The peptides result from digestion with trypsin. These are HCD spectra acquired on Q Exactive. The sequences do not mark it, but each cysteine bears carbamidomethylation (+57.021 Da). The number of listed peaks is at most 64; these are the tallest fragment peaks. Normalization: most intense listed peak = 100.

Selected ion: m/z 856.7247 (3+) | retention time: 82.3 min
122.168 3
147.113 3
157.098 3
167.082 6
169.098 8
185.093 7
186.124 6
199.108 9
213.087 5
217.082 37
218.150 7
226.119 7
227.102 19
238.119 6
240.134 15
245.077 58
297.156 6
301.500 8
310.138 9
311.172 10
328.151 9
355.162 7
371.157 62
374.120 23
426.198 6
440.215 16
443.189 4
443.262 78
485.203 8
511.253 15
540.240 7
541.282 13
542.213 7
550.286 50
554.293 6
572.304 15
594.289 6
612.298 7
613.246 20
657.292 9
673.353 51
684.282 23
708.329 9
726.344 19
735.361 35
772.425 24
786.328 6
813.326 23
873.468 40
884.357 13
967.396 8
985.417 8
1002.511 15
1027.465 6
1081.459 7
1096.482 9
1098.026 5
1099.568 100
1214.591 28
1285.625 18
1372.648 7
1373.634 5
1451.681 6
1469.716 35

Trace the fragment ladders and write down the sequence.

For precursor m/z 856.7247 and charge 3+: neutral mass 2567.152 Da.

y-ion ladder, read starting at the C-terminus, from H2O plus a proton (19.018):
y1 147.113: +128.095 = K
y2 218.150: +71.037 = A
y4 443.262: +225.112 = a gap consistent with P + Q
y5 572.304: +129.042 = E
y6 673.353: +101.049 = T
y7 772.425: +99.072 = V
y8 873.468: +101.043 = T
y9 1002.511: +129.043 = E
y10 1099.568: +97.057 = P
y11 1214.591: +115.023 = D
y12 1285.625: +71.034 = A
y13 1372.648: +87.023 = S
y14 1469.716: +97.068 = P
From the end of the y ladder to the whole peptide (MH+): 1098.44 = a gap, not read here

The b series goes from the N-terminus, and its starting value is a proton (1.007):
b2 245.077: +244.070 = a gap consistent with D + E, or M(+15.99) + P
b3 374.120: +129.043 = E
b5 542.213: +168.093 = a gap consistent with A + P
b6 613.246: +71.033 = A
b7 684.282: +71.036 = A
b8 813.326: +129.044 = E
b9 884.357: +71.031 = A
b10 985.417: +101.060 = T

Joining the ladders at b 985.417 and y 1469.716: 114.03 = N

That gives (244.070 Da)E(168.093 Da)AAEATNPSADPETVTE(225.112 Da)AK; these steps do not settle the rest.

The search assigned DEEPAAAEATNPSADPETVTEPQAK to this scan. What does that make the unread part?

- DE: calculated 244.070, observed 244.070
- PA: calculated 168.090, observed 168.093
- PQ: calculated 225.111, observed 225.112
Total: 2567.151 Da calculated, 2567.152 Da from the precursor.

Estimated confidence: almost certain
Identified fragments:
1099.568: y10
443.262: y4
371.157: internal PSAD
245.077: b2
673.353: y6
550.286: y10 2+
873.468: y8
217.082: a2
1469.716: y14
735.361: y14 2+
1214.591: y11
772.425: y7
813.326: b8
374.120: b3
684.282: b7
613.246: b6
227.102: internal EP
1285.625: y12
440.215: internal PAAAE
1002.511: y9
572.304: y5
240.134: internal PAA
511.253: internal PAAAEA
541.282: y10-H2O 2+
884.357: b9
311.172: internal PAAA
310.138: internal PET-H2O
328.151: internal PET
199.108: internal EP-CO
985.417: b10
169.098: internal PA
967.396: b10-H2O
185.093: internal PS
218.150: y2
226.119: internal PQ
1372.648: y13
355.162: internal EPQ
542.213: b5
297.156: internal PQA
167.082: internal PS-H2O
426.198: internal EPQA
554.293: y5-H2O
1098.026: y22 2+
213.087: internal DP
147.113: y1
157.098: internal PS-CO